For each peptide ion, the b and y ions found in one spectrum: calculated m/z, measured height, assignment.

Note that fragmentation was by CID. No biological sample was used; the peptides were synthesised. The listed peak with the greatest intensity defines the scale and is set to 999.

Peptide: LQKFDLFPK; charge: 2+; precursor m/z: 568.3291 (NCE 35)
[242.150] 230 = b2
[244.166] 240 = y2
[370.245] 40 = b3
[373.216] 10 = b6^2+
[391.234] 100 = y3
[447.758] 270 = y7^2+
[495.276] 20 = b8^2+
[504.318] 430 = y4
[511.787] 90 = y8^2+
[517.313] 90 = b4
[619.345] 110 = y5
[632.340] 290 = b5
[745.424] 70 = b6
[766.413] 589 = y6
[892.493] 310 = b7
[894.508] 999 = y7
[989.545] 30 = b8
[1022.567] 10 = y8

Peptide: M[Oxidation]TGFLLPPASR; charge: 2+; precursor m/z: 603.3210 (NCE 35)
[249.090] 30 = b2
[306.112] 20 = b3
[430.241] 20 = y4
[453.180] 70 = b4
[527.294] 999 = y5
[566.264] 120 = b5
[640.378] 260 = y6
[679.348] 380 = b6
[753.462] 170 = y7
[900.530] 50 = y8
[957.552] 50 = y9

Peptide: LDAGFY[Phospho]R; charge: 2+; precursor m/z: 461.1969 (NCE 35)
[175.119] 20 = y1
[229.118] 480 = b2
[300.155] 150 = b3
[311.623] 50 = y4^2+
[347.141] 230 = y5^2+
[357.177] 80 = b4
[404.655] 50 = y6^2+
[418.149] 270 = y2
[504.245] 70 = b5
[565.217] 270 = y3
[622.238] 460 = y4
[693.276] 999 = y5
[747.275] 10 = b6
[808.303] 220 = y6

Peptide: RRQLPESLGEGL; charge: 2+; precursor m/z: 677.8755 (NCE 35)
[313.210] 40 = b2
[375.187] 20 = y4
[390.727] 300 = b6^2+
[434.243] 70 = b7^2+
[441.268] 30 = b3
[488.271] 30 = y5
[490.785] 40 = b8^2+
[519.296] 150 = b9^2+
[554.352] 80 = b4
[575.304] 210 = y6
[583.817] 999 = b10^2+
[612.328] 220 = b11^2+
[651.405] 30 = b5
[780.448] 100 = b6
[801.399] 170 = y8
[914.483] 40 = y9
[1042.542] 10 = y10
[1198.643] 20 = y11

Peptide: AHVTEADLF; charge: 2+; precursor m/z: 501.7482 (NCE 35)
[166.086] 310 = y1
[279.170] 90 = y2
[308.172] 20 = b3
[362.667] 20 = b7^2+
[394.197] 30 = y3
[409.219] 10 = b4
[419.209] 519 = b8^2+
[465.234] 20 = y4
[538.262] 50 = b5
[609.299] 70 = b6
[724.326] 290 = b7
[837.410] 999 = b8

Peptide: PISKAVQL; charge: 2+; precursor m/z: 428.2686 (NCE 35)
[132.102] 30 = y1
[211.144] 230 = b2
[260.160] 60 = y2
[298.176] 30 = b3
[298.692] 20 = b6^2+
[359.229] 20 = y3
[362.721] 370 = b7^2+
[497.308] 40 = b5
[558.361] 30 = y5
[596.377] 140 = b6
[645.393] 999 = y6
[724.435] 140 = b7
[758.477] 110 = y7

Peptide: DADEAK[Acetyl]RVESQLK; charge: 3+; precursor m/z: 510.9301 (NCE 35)
[187.071] 100 = b2
[302.098] 50 = b3
[352.203] 20 = y6^2+
[414.696] 30 = b7^2+
[430.253] 190 = y7^2+
[431.141] 60 = b4
[464.230] 90 = b8^2+
[475.287] 80 = y4
[502.178] 30 = b5
[515.306] 20 = y8^2+
[528.751] 50 = b9^2+
[550.825] 260 = y9^2+
[572.267] 10 = b10^2+
[604.330] 120 = y5
[615.346] 300 = y10^2+
[636.297] 10 = b11^2+
[672.859] 999 = y11^2+
[692.839] 10 = b12^2+
[703.398] 40 = y6
[708.378] 10 = y12^2+